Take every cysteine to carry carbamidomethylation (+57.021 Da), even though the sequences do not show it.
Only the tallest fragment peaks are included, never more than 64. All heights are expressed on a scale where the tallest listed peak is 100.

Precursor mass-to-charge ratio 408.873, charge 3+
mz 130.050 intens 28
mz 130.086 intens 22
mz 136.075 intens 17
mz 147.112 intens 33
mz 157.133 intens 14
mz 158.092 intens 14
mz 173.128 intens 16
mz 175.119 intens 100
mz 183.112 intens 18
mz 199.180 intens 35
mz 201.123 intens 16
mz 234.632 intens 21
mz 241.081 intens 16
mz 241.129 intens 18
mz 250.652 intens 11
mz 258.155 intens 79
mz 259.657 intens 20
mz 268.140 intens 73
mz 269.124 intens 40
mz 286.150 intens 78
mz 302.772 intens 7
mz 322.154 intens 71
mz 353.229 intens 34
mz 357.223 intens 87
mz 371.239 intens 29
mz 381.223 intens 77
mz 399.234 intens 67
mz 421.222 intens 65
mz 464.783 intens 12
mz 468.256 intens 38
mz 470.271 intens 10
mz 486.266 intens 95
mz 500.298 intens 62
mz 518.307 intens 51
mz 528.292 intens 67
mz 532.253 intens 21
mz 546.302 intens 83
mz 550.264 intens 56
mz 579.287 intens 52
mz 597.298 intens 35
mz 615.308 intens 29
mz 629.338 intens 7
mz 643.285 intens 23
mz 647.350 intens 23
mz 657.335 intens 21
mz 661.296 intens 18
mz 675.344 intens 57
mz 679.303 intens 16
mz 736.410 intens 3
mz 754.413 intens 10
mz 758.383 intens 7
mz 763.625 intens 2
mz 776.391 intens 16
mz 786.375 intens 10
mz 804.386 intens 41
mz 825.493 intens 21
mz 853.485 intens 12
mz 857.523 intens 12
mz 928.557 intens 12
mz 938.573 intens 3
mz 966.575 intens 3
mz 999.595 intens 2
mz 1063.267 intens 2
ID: ERLFEQ[Deamidated]VM[Oxidation]R
Confidence: 99%
Modifications: deamidation on Q6 and oxidation on M8
Monoisotopic mass: 1223.5969 Da
Explained intensity: 68%
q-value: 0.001
Precursor neutral mass: 1223.597 Da
Residues whose order the peaks leave open: E1-R2
Fragment assignments: 158.092 (y1-NH3); 175.119 (y1); 258.155 (a2); 268.140 (b2-H2O); 269.124 (b2-NH3); 286.150 (b2); 322.154 (y2); 357.223 (y3-CH4SO); 371.239 (a3); 381.223 (b3-H2O); 399.234 (b3); 421.222 (y3); 486.266 (y4-CH4SO); 518.307 (a4); 528.292 (b4-H2O); 532.253 (y4-H2O); 546.302 (b4); 550.264 (y4); 615.308 (y5-CH4SO); 647.350 (a5); 657.335 (b5-H2O); 661.296 (y5-H2O); 675.344 (b5); 679.303 (y5); 776.391 (a6); 786.375 (b6-H2O); 804.386 (b6)

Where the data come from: Ancient dental calculus from individuals at archaeological sites in the Eastern Eurasian steppe was analysed by shotgun proteomics to detect dietary milk proteins. The aim was to date the onset of ruminant and horse dairying across about 5000 years. Protein cleavage by trypsin. Instrument of acquisition: Q Exactive.